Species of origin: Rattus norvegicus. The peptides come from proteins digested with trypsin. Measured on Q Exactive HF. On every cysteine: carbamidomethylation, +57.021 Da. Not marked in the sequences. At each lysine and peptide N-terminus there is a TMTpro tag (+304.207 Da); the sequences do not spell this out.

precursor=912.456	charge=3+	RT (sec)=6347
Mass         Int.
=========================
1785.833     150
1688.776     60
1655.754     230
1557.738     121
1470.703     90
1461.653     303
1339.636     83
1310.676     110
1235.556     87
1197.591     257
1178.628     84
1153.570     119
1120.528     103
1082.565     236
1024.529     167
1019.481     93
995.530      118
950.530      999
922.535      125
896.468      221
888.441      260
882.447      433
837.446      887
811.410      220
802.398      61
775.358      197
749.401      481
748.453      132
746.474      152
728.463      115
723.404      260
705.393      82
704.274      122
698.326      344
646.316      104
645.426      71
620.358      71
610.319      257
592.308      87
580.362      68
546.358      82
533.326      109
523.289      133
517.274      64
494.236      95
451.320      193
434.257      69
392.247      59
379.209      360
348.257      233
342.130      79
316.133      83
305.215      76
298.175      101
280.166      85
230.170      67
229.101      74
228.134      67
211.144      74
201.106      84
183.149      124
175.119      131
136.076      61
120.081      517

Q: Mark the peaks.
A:
- y1, 175.119
- y3, 379.209
- y4, 494.236
- y6, 698.326
- y7, 811.410
- y8, 882.447
- y9, 995.530
- y10, 1082.565
- y11, 1197.591
- y12, 1310.676
- y13, 1470.703
- y14, 1557.738
- y15, 1688.776
- y16, 1785.833
- b1, 392.247
- b2, 523.289
- b3, 610.319
- b4, 723.404
- b5, 837.446
- b6, 950.530
- b8, 1178.628
- b3-H2O, 592.308
- b4-H2O, 705.393
- a6, 922.535
- internal-LP-CO, 183.149
- internal-PM-CO, 201.106
- internal-LP, 211.144
- internal-IN, 228.134
- internal-PM, 229.101
- internal-PMS, 316.133
- internal-PMSCLD, 704.274
- imm(F), 120.081
- cleaved tag, 305.215

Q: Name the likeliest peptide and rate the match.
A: SMSINLPMSCLDSIALGFN[+0.9840]FGR [firm]

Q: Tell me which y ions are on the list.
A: y1, y3, y4, y6, y7, y8, y9, y10, y11, y12, y13, y14, y15 and y16.

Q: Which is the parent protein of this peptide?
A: Microtubule-associated protein 2 (Map2, P15146), residues 702 to 723.